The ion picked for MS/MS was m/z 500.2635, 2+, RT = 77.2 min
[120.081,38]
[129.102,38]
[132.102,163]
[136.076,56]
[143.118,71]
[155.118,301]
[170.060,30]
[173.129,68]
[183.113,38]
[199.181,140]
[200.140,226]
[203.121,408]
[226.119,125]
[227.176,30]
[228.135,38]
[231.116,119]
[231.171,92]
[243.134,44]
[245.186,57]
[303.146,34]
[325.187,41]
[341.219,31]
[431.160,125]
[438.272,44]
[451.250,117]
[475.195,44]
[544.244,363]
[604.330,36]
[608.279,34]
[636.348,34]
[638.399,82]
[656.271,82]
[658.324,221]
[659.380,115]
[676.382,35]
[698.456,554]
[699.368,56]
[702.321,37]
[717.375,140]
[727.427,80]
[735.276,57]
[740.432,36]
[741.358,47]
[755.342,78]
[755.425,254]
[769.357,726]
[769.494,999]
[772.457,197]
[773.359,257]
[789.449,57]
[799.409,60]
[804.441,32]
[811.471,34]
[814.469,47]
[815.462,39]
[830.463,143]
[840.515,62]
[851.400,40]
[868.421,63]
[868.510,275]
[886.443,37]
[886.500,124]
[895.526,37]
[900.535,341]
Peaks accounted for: 132.102 (y1), 231.171 (y2), 341.219 (y3-H2O), 438.272 (y4-H2O), 544.244 (b5), 741.358 (a7), 769.357 (b7), 851.400 (b8-NH3), 868.421 (b8), 886.443 (y8)
Assignment: IPMSDPQVL (confident)
PTMs: none
Elemental formula: C44H74N10O14S
Error: +1.8 ppm
Explained intensity: 19%
Bond coverage: 4 of 8
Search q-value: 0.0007
From protein: FYVE, RhoGEF and PH domain-containing protein 3 (FGD3, Q5JSP0)
Organism: Homo sapiens
Precursor neutral mass: 998.512 Da
Likely also present: VMAPRTVLL, charge 2, m/z 500.31; its peaks: 231.116 (b2), 245.186 (y2), 698.456 (y6), 755.425 (b7), 769.494 (y7), 868.510 (b8), 900.535 (y8)

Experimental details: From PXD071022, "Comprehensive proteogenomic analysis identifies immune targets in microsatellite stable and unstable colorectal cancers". In terms of species, the sample is from Homo sapiens. Sample details: material: primary tumor tissue (colon); clinical group: colorectal adenocarcinoma; extract: HLA class I peptides (W6/32 immunoprecipitation). Proteolytic digestion was not part of the sample preparation. Acquisition instrument: Orbitrap Ascend.